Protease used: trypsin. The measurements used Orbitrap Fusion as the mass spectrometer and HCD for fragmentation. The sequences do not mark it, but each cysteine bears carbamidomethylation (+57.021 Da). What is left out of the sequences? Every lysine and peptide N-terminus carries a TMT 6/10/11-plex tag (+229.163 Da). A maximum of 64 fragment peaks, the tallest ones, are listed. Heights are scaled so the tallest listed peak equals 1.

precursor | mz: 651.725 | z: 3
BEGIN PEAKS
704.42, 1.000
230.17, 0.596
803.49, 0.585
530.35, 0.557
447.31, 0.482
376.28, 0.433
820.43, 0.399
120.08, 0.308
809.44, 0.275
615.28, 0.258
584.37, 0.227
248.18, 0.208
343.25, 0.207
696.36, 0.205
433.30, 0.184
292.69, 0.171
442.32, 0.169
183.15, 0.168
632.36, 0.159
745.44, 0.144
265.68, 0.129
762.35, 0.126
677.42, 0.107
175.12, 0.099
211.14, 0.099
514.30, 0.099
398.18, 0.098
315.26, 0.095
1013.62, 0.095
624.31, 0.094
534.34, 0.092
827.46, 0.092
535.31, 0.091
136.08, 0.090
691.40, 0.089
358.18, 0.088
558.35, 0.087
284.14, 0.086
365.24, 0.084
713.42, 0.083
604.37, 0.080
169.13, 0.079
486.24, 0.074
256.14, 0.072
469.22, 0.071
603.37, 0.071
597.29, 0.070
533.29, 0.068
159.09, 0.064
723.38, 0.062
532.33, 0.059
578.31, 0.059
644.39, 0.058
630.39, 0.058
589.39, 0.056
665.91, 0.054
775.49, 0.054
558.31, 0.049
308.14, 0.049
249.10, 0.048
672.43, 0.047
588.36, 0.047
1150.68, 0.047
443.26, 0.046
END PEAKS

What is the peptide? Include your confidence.
LVFDVPLLNEHAK
Conf.: 0.99

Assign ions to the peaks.
376.28: y1 | 447.31: y2 | 584.37: y3 | 292.69: y3^2 | 713.42: y4 | 827.46: y5 | 1150.68: y8 | 343.25: b1 | 442.32: b2 | 589.39: b3 | 704.42: b4 | 803.49: b5 | 1013.62: b7 | 809.44: y5-H2O | 315.26: a1 | 775.49: a5 | 183.15: int. PL-CO | 211.14: int. PL | 120.08: F immonium | 230.17: cleaved tag